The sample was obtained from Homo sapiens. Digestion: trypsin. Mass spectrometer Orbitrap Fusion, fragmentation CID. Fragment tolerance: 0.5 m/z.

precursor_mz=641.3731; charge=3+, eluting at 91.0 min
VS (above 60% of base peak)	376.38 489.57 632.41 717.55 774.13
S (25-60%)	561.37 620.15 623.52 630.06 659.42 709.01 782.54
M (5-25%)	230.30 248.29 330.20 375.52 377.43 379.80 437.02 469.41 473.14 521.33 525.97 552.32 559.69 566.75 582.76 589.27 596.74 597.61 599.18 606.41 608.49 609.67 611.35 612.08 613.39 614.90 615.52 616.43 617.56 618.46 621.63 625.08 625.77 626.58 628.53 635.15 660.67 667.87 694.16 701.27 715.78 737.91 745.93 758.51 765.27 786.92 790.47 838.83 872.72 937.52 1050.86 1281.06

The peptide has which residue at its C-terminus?
Lysine (K).

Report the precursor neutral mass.
Multiplying (m/z − 1.00728) by 3 gives a neutral mass of 1921.097 Da.

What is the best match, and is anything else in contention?
[TMT6plex]-DDSNLYINVK[Acetyl]LK[TMT6plex], probability 99%

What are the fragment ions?
376.38,y1
489.57,y2
659.42,y3
330.20,y3^2+
758.51,y4
379.80,y4^2+
872.72,y5
437.02,y5^2+
937.52,b6
469.41,b6^2+
525.97,b7^2+
582.76,b8^2+
632.41,b9^2+
717.55,b10^2+
774.13,b11^2+
623.52,b9-H2O^2+
377.43,y1 M+1

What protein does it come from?
C-1-tetrahydrofolate synthase, cytoplasmic (MTHFD1, P11586), residues 47 to 58.